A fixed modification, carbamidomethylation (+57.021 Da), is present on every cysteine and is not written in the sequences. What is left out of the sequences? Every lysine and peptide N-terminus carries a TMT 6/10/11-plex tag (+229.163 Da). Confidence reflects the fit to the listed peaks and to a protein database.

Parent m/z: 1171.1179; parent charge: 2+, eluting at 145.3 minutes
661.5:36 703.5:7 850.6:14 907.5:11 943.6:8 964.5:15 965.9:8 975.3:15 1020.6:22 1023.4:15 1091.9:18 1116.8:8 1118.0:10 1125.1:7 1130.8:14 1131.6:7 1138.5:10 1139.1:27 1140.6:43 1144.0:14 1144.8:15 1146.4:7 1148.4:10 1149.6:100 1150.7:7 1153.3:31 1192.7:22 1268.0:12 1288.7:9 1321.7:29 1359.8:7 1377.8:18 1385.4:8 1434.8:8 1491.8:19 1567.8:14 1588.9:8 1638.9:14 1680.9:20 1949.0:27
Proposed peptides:
  YPNVFGIGDCTNLPTSK - near certain, 99%
Formula: C99[13C]8H167N23[15N]2O31S
Calculated monoisotopic mass: 2340.2190 Da
Precursor mass error: +1.0 ppm
Source protein: Sulfide:quinone oxidoreductase, mitochondrial (Sqor, Q9R112)
Measured neutral mass: 2340.221 Da
Order not fixed by the main ion series: P2-V4, G8-D9, C10-N12, P14-K17
What each peak is: 661.5: y4; 703.5: b4; 850.6: b5; 907.5: b6; 975.3: y16(2+); 1020.6: b7; 1149.6: y8; 1150.7: y8+i; 1192.7: b9; 1321.7: y10; 1434.8: y11; 1491.8: y12; 1567.8: b12; 1638.9: y13; 1680.9: b13; 1949.0: y16

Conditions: The sample derives from Mus musculus. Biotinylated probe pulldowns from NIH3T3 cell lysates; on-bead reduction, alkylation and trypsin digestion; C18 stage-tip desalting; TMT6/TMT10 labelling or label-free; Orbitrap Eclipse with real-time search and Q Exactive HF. The proteins underwent trypsin digestion. Which fragmentation method? CID. MS2 resolution: low (0.5 m/z tolerance).